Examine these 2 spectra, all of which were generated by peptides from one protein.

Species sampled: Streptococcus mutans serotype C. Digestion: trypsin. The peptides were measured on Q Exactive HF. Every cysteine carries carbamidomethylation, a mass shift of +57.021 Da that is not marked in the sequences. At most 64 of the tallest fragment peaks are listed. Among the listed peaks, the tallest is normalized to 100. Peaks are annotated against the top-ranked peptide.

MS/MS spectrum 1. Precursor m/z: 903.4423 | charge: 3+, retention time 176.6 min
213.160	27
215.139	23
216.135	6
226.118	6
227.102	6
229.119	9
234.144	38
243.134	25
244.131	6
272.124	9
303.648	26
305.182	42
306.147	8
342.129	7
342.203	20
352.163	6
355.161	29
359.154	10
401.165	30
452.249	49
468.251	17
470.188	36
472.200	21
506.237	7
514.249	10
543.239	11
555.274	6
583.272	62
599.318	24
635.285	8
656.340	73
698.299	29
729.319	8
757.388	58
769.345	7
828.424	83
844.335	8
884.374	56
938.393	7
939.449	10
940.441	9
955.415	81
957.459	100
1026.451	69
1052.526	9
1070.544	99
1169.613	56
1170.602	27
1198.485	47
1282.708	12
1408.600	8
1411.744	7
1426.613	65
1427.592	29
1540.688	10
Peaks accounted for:
| m/z | ion |
|---|---|
| 234.144 | y2+ +SK |
| 305.182 | y3+ +A |
| 452.249 | y4+ +F |
| 599.318 | y5+ +F |
| 656.340 | y6+ +G |
| 757.388 | y7+ +T |
| 828.424 | y8+ +A |
| 957.459 | y9+ +E |
| 1070.544 | y10+ +L |
| 1169.613 | y11+ +V |
| 1282.708 | y12+ +I |
| 1411.744 | y13+ +E |
| 342.129 | b3+ +DPE |
| 470.188 | b4+ +Q |
| 583.272 | b5+ +I |
| 698.299 | b6+ +D |
| 884.374 | b7+ +W |
| 955.415 | b8+ +A |
| 1026.451 | b9+ +A |
| 1426.613 | b13+ |
| 216.135 | y2-H2O+ |
| 939.449 | y9-H2O+ |
| 940.441 | y9-NH3+ |
| 938.393 | b8-NH3+ |
| 1408.600 | b13-H2O+ |
| 555.274 | a5+ |
| 213.160 | IV internal |
| 215.139 | EI-CO internal |
| 227.102 | PE internal |
| 229.119 | ID internal |
| 243.134 | EI internal |
| 272.124 | DGV internal |
| 306.147 | TGF internal |
| 342.203 | VEI internal |
| 352.163 | GFF internal |
| 355.161 | PEQ internal |
| 359.154 | EATG internal |
| 401.165 | DGVE internal |
Suggested sequence: DPEQIDWAADGVEIVLEATGFFASK - confident, 99%

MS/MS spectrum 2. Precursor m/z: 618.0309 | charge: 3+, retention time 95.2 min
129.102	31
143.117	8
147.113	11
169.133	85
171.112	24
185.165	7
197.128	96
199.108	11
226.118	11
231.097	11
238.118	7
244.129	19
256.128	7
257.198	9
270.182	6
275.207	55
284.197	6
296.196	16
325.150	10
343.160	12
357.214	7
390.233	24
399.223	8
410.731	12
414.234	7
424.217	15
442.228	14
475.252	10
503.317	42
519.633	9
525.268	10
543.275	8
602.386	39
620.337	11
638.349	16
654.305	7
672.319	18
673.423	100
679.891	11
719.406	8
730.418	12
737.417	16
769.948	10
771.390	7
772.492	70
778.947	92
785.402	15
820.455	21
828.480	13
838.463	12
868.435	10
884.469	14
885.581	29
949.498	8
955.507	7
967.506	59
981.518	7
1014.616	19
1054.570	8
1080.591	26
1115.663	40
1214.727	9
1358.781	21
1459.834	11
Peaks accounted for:
| m/z | ion |
|---|---|
| 147.113 | y1+ +K |
| 275.207 | y2+ +K |
| 390.233 | y3+ +D |
| 503.317 | y4+ +L |
| 602.386 | y5+ +V |
| 673.423 | y6+ +A |
| 772.492 | y7+ +V |
| 885.581 | y8+ +L |
| 1014.616 | y9+ +E |
| 1115.663 | y10+ +T |
| 1214.727 | y11+ +V |
| 1358.781 | y13+ +GS |
| 679.891 | y13++ |
| 1459.834 | y14+ +T |
| 730.418 | y14++ |
| 778.947 | y15++ +P |
| 519.633 | y15+++ |
| 828.480 | y16++ +V |
| 197.128 | b2+ +VP |
| 296.196 | b3+ +V |
| 638.349 | b7+ |
| 737.417 | b8+ +V |
| 838.463 | b9+ +T |
| 967.506 | b10+ +E |
| 1080.591 | b11+ +L |
| 129.102 | y1-H2O+ |
| 257.198 | y2-H2O+ |
| 769.948 | y15-H2O++ |
| 620.337 | b7-H2O+ |
| 719.406 | b8-H2O+ |
| 820.455 | b9-H2O+ |
| 949.498 | b10-H2O+ |
| 169.133 | a2+ |
| 143.117 | VA-CO internal |
| 171.112 | VA internal |
| 199.108 | PT internal |
| 231.097 | TE internal |
| 238.118 | PTG-H2O internal |
| 244.129 | DK internal |
| 256.128 | PTG internal |
| 270.182 | VAV internal |
| 284.197 | LVA internal |
| 343.160 | PTGS internal |
| 357.214 | LDK internal |
| 399.223 | AVLD internal |
| 442.228 | PTGSV internal |
| 543.275 | PTGSVT internal |
Suggested sequence: VPVPTGSVTELVAVLDKK - fairly confident, 90%; else PVVPTGSVTELVAVLDKK - doubtful, 5%

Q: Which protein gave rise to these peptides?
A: Glyceraldehyde-3-phosphate dehydrogenase (gapC, Q8DVV3).

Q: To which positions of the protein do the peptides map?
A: DPEQIDWAADGVEIVLEATGFFASK (79-103), VPVPTGSVTELVAVLDKK (237-254).

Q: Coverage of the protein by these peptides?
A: 43/337 residues (13%).